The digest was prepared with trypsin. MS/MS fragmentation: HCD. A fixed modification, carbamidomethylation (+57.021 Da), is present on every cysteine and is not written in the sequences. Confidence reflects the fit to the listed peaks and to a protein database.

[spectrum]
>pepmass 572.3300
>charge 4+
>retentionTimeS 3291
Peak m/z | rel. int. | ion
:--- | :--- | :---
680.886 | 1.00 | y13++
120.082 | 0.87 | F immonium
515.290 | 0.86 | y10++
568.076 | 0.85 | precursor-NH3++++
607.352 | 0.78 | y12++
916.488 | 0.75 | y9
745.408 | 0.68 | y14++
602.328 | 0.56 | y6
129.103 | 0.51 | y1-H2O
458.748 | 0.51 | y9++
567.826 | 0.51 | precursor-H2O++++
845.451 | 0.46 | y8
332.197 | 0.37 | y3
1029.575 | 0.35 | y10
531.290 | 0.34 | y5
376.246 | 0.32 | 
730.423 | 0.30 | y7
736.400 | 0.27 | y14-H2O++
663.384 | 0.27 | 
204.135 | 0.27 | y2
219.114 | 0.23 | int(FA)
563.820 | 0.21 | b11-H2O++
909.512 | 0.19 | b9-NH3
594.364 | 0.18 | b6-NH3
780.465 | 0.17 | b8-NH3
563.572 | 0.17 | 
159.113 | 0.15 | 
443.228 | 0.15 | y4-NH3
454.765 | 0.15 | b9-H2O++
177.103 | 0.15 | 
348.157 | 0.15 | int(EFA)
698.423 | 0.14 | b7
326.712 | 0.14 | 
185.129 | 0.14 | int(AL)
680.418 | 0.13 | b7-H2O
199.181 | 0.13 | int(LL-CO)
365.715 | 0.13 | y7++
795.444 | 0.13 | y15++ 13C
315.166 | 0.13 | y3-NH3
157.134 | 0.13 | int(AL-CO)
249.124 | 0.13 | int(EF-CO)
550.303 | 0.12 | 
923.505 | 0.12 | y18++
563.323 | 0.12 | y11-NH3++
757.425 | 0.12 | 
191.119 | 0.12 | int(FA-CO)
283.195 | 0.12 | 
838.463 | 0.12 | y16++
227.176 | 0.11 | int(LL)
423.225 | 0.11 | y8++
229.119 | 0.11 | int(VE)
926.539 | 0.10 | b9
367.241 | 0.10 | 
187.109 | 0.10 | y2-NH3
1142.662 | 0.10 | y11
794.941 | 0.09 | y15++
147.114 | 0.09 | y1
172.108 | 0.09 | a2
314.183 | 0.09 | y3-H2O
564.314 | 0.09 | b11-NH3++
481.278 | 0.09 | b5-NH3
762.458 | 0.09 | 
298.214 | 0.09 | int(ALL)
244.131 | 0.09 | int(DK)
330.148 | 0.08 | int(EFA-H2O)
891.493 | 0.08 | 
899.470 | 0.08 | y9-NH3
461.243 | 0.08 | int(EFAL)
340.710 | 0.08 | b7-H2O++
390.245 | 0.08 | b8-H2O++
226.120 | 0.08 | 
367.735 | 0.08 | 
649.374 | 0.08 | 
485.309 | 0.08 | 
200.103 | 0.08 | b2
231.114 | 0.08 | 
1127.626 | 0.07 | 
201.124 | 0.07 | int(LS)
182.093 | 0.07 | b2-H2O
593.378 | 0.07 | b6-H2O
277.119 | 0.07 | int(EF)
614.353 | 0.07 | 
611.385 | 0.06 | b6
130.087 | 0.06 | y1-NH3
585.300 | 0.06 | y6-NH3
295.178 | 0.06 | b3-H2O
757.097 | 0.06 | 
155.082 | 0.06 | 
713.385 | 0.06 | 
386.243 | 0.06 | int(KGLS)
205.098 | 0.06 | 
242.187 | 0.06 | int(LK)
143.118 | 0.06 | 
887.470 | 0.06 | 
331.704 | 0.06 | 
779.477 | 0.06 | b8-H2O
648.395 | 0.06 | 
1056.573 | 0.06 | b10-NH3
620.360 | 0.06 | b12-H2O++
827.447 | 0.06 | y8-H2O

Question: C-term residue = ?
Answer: K = lysine.

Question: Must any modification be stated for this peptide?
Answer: No, nothing to report.

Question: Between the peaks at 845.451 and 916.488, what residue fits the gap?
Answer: The residue mass of alanine (A) is 71.037, which matches the gap of 71.037.

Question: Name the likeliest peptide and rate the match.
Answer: QALKGLSVEFALLADKAAQQGK (99%)

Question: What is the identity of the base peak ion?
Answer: m/z 680.886 is y13++: the last 13 residues (FALLADKAAQQGK), charge 2+.

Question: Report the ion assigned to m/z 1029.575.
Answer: mz=1029.575; ion=y10; description=the last 10 residues (LADKAAQQGK), charge 1+

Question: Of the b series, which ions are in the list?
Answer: b2, b6, b7 and b9.

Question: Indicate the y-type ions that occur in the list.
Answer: y1, y2, y3, y5, y6, y7, y8, y9, y10, y11, y12, y13, y14, y15, y16 and y18.